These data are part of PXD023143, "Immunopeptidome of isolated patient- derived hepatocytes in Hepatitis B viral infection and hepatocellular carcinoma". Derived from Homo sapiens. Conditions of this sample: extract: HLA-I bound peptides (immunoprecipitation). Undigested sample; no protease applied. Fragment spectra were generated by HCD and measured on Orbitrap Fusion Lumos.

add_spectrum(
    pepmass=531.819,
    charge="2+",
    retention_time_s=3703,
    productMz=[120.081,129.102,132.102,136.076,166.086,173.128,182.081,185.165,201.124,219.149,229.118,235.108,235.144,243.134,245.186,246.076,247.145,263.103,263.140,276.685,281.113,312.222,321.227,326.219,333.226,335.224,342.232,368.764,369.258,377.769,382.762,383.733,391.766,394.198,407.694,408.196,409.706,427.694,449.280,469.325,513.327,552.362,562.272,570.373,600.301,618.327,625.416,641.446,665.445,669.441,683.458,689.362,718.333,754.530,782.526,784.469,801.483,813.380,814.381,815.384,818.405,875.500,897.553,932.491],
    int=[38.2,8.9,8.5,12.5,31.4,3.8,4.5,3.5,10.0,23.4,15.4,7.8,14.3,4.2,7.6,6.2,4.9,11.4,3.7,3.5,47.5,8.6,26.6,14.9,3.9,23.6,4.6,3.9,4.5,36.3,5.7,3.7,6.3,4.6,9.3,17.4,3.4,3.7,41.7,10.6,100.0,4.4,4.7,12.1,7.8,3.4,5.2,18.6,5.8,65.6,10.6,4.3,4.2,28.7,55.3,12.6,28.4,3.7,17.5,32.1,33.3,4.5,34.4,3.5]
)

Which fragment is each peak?
166.086 -> y1 +F, 281.113 -> y2 +D, 394.198 -> y3 +I, 469.325 -> b4, 570.373 -> b5 +T, 669.441 -> b6 +V, 335.224 -> b6^2+, 782.526 -> b7 +I, 391.766 -> b7^2+, 897.553 -> b8 +D, 449.280 -> b8^2+, 263.103 -> y2-18, 552.362 -> b5-18, 276.685 -> b5-18^2+, 326.219 -> b6-18^2+, 382.762 -> b7-18^2+, 641.446 -> a6, 754.530 -> a7, 173.128 -> TV-28 internal, 201.124 -> TV internal, 229.118 -> ID internal, 120.081 -> F immonium

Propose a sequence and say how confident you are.
RKALTVIDF (0.99)

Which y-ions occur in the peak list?
y1, y2 and y3.

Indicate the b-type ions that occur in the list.
b4, b5, b6, b7 and b8.

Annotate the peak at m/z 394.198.
The ion at m/z 394.198 is y3, corresponding to the last 3 residues (IDF), charge 1+.

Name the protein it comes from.
Unconventional myosin-Ic (MYO1C, O00159), residues 288 to 296.